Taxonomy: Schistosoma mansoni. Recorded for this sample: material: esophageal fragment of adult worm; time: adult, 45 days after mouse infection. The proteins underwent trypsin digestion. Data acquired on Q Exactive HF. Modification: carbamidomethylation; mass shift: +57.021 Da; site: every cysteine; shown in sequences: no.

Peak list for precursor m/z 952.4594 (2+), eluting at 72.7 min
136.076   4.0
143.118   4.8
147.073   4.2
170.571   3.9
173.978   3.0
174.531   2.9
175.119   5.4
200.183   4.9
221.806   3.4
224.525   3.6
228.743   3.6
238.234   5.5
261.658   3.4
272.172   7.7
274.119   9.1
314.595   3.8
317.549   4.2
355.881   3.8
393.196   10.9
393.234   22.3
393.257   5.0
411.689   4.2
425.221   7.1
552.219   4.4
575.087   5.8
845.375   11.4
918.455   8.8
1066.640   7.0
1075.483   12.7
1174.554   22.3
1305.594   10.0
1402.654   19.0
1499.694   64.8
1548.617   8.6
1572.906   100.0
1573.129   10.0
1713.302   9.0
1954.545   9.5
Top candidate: FSGIPPMVVMYSQYER
P(correct): 0.90
PTMs: none; Calculated mass: 1902.9008 Da; Mass error: +1.8 ppm; Backbone bonds with an ion: 7 of 15
Fragment ions: {"imm. Y": 136.076, "y1": 175.119, "b3-H2O": 274.119, "int. PPMV": 425.221, "y6": 845.375, "y8": 1075.483, "y9": 1174.554, "y10": 1305.594, "y11": 1402.654, "y12": 1499.694}